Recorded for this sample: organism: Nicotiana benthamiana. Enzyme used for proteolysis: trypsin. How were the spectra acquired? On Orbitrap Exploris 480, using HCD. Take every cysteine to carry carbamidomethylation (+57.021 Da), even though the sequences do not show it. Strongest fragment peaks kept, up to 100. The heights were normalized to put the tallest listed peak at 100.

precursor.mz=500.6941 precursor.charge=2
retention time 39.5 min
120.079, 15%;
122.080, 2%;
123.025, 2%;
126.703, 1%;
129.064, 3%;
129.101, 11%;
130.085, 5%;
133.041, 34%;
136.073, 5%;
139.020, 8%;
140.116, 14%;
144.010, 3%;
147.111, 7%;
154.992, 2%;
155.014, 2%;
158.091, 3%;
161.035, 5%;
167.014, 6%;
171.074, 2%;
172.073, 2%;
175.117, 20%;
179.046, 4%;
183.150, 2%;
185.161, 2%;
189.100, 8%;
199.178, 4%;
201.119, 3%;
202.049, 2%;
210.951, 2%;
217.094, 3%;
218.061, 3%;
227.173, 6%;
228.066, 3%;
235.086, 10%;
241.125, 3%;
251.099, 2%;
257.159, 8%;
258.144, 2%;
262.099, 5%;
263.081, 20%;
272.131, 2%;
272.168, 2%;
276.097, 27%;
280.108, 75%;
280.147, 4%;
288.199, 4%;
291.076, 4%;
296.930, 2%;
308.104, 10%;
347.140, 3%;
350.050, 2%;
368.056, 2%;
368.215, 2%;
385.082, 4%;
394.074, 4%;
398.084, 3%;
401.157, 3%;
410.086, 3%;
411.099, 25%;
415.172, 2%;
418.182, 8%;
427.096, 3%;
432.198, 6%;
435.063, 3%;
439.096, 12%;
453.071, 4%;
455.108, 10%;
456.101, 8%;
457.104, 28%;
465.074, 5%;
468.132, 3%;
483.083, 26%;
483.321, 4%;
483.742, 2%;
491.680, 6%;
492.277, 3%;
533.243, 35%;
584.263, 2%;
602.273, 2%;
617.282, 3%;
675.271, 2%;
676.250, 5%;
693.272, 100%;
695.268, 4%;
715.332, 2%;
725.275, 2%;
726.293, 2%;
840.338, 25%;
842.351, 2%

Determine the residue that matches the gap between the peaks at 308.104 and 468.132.
Peak-to-peak difference 160.028; matches cysteine (C) with carbamidomethylation, residue mass 160.031.

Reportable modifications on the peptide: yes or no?
Nope.

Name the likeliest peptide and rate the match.
- CFCTRPC 0.99

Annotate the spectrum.
120.079	imm. F
133.041	a1
161.035	y1-H2O
179.046	y1
276.097	y2
280.108	a2
308.104	b2
347.140	y5 2+
415.172	y3-NH3
418.182	internal CTR
432.198	y3
468.132	b3
491.680	precursor-H2O 2+
533.243	y4
675.271	y5-H2O
676.250	y5-NH3
693.272	y5
725.275	b5
840.338	y6

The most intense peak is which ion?
Peak m/z 693.272 -> y5: the last 5 residues (CTRPC), charge 1+.